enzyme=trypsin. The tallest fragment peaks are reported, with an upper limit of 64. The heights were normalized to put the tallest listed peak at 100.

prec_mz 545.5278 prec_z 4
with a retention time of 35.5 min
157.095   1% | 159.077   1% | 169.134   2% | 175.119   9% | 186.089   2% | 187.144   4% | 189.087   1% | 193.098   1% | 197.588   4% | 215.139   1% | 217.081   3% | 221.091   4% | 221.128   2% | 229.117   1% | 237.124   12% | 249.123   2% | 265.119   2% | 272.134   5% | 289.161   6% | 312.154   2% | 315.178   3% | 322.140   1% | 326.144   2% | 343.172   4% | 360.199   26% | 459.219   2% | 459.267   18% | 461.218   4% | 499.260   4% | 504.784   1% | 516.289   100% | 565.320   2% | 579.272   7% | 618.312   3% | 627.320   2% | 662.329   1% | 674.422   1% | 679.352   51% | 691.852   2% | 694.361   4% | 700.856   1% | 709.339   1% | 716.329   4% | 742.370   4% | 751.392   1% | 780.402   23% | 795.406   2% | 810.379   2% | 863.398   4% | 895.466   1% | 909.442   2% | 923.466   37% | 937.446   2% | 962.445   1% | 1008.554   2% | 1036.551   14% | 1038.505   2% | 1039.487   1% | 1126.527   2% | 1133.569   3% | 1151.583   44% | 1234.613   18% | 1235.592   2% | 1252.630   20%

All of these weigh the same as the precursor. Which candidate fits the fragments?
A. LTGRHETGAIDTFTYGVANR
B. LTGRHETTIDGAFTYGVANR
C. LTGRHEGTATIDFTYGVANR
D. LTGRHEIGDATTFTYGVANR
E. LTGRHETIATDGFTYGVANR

A: LTGRHETGAIDTFTYGVANR. Per candidate, the matched b and y ions number 15 for A, 12 for B, 13 for C, 12 for D and 12 for E.

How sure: 0.99
Fragment matches:
157.095	internal GV
159.077	internal TG
175.119	y1
187.144	a2
189.087	internal DT-CO
193.098	internal YG-CO
215.139	b2
217.081	internal DT
221.091	internal YG
221.128	internal TF-CO
229.117	internal ID
237.124	internal TY-CO
249.123	internal TF
265.119	internal TY
272.134	y2-NH3
289.161	y2
315.178	internal TGR
322.140	internal TYG
343.172	y3-NH3
360.199	y3
459.267	y4
499.260	y5-NH3
516.289	y5
565.320	b5
618.312	b12-NH3^2+
662.329	y6-NH3
679.352	y6
694.361	b6
742.370	b14-NH3^2+
780.402	y7
795.406	b7
923.466	b9
937.446	b18-NH3^2+
1008.554	a10
1036.551	b10
1126.527	y10-NH3
1133.569	b11-H2O
1151.583	b11
1234.613	b12-H2O
1235.592	b12-NH3
1252.630	b12